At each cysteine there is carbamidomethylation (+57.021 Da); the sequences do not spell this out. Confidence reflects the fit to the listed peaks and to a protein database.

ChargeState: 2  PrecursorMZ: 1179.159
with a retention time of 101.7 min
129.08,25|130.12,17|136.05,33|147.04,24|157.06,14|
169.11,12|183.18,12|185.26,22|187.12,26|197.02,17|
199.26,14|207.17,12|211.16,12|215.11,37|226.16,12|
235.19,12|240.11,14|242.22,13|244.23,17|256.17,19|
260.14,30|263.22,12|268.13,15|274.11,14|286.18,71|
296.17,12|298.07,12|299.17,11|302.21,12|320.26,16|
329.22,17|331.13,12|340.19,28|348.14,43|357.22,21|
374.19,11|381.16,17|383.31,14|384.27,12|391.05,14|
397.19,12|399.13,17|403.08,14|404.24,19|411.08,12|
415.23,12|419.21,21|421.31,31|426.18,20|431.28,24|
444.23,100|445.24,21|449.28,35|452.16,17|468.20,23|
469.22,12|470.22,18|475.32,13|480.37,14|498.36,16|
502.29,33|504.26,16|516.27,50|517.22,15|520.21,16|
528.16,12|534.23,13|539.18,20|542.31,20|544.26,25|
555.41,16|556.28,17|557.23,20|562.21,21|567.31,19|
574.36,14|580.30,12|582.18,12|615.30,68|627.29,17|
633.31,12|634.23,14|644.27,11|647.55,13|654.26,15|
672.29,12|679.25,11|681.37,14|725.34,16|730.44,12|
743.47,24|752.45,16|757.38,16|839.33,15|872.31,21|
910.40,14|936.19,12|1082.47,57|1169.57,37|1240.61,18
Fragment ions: y1 +K 147.04; y2 +L 260.14; y3 +A 331.13; y5 +NA 516.27; y6 +V 615.30; y7 +Q 743.47; y10 +PLE 1082.47; y11 +S 1169.57; y12 +A 1240.61; b2 +TI 215.11; b3 +A 286.18; b4 +Y 449.28; b5 +I 562.21; b6 +A 633.31; y1-H2O 129.08; b2-H2O 197.02; b3-H2O 268.13; b4-H2O 431.28; b5-H2O 544.26; a2 187.12; a5 534.23; y8 or b9-H2O 872.31; imm. Y 136.05; y5 iso1 517.22
Suggested sequence: TIAYIALGSNLASPLEQVNAALK, 99%
Elemental formula: C106H177N27O33
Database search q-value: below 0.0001
Neutral mass: 2356.303 Da

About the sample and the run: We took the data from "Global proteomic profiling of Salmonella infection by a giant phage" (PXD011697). Sample origin: Salmonella phage SPN3US. Experimental condition: material: cells; medium: M9CA medium with glucose. Proteolysis: trypsin. Source instrument: Orbitrap Fusion Lumos. Fragment masses are of low resolution, good to about 0.5 m/z.